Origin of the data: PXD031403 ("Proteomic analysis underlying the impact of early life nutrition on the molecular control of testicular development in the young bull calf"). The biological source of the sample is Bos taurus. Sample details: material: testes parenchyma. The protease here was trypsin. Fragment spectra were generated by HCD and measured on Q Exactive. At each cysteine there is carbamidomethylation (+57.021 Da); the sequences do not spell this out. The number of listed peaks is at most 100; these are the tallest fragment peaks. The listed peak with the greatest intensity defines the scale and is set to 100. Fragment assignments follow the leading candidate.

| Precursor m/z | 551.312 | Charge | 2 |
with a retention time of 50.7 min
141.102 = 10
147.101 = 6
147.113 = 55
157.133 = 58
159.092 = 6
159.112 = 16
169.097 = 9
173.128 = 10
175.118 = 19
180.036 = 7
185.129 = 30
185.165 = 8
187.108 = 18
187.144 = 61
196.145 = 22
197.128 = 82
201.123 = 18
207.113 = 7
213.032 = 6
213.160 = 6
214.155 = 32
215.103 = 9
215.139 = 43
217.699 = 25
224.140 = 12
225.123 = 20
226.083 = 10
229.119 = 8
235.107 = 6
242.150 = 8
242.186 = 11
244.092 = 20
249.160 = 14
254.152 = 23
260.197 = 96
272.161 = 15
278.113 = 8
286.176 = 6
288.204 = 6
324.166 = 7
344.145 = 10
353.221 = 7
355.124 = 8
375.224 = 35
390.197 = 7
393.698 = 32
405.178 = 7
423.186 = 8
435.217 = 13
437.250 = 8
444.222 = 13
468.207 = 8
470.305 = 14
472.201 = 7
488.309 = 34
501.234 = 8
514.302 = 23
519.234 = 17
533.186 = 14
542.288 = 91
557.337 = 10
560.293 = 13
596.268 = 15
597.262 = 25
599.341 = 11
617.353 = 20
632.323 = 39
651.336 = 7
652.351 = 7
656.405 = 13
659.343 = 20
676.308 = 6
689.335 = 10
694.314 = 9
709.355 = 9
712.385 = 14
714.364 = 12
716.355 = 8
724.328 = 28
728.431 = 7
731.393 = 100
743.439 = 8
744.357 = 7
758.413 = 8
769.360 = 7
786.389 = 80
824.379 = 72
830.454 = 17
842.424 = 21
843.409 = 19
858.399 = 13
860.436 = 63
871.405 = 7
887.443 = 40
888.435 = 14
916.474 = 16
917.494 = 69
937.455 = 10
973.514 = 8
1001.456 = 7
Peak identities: 147.113 y1 +K, 390.197 y3 +QD, 519.234 y4 +E, 632.323 y5 +L, 731.393 y6 +V, 830.454 y7 +V, 917.494 y8 +S, 185.129 b2 +AL, 272.161 b3 +S, 470.305 b5 +VV, 501.234 y4-H2O, 714.364 y6-NH3, 254.152 b3-H2O, 353.221 b4-H2O, 157.133 a2, 286.176 internal SVV
Possible sequences:
1. ALSVVLEQDK (near certain, 99%)
Share of listed intensity explained: 23% | Backbone bonds with an ion: 7 of 9 | Source protein: HBS1-like protein (HBS1L, Q2KHZ2) | Residues: 116-125 | Protein's organism: Bos taurus | Neutral mass: 1100.609 Da